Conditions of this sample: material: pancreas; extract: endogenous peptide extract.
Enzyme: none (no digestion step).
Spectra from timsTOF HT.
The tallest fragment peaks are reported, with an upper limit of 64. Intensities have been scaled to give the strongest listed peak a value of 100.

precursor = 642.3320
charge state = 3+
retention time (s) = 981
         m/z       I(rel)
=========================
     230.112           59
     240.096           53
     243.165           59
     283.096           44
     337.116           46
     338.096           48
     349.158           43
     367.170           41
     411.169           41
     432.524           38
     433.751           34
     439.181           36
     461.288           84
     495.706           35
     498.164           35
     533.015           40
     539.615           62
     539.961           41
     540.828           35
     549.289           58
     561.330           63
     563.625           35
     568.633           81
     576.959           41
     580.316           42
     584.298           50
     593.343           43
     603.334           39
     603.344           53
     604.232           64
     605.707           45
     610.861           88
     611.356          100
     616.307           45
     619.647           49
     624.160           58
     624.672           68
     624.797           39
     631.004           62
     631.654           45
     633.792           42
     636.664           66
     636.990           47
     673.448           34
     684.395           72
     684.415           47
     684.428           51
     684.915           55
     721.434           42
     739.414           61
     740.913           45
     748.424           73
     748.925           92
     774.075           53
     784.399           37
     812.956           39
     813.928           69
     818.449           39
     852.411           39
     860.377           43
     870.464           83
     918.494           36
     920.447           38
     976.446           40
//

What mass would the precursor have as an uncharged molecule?
Multiplying (m/z − 1.00728) by 3 gives a neutral mass of 1923.974 Da.

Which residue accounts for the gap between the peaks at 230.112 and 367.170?
A gap of 137.058 fits histidine (H), residue mass 137.059.

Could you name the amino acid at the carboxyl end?
N (asparagine).

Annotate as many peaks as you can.
230.112 → y2 +PN
367.170 → y3 +H
721.434 → y6 +IIK
561.330 → y10^2
610.861 → y11^2 +V
684.395 → y12^2 +F
748.424 → y13^2 +Q
812.956 → y14^2 +E
580.316 → y15^3 +N
739.414 → y13-H2O^2
636.664 → prec-NH3^3
748.925 → y13^2 isotope

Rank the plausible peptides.
EGNEQFVNSAKIIKHPN
Estimated confidence: confident
Could also be: -